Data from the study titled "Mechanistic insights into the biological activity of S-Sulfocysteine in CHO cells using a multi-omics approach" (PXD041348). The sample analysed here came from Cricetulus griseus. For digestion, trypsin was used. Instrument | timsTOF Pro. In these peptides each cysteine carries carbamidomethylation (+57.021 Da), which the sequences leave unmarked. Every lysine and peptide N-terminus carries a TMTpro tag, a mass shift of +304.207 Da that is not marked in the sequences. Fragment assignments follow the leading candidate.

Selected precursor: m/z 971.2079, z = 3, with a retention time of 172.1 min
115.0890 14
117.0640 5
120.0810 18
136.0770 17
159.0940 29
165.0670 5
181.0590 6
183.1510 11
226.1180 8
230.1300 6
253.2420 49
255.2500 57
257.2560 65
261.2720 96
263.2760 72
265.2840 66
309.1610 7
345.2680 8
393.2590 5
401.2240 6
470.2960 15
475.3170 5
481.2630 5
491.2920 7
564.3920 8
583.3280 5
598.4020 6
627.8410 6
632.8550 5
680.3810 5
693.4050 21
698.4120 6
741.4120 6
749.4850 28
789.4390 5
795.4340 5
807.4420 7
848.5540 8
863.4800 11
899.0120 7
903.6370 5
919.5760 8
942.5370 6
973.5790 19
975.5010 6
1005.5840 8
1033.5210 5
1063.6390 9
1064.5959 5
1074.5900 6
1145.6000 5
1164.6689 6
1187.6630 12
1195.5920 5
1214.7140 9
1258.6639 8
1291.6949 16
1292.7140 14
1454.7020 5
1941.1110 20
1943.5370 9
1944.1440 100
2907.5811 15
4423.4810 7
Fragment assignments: 749.4850 -> y4; 848.5540 -> y5; 863.4800 -> b5; 1292.7140 -> b9; 159.0940 -> immonium W
Suggested sequence: STLQELSQTWASLDQAVGQLK
How sure: 0.90
Chemical formula: C116[13C]14H213N29[15N]4O41
Monoisotopic mass: 2910.5948 Da
Precursor mass error: +2.4 ppm
Intensity explained: 9%
Cleavages seen: 4 of 20
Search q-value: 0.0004
Measured neutral mass: 2910.602 Da
Residues the ladder does not order: S1-E5, L6-T9, W10-A16, G18-K21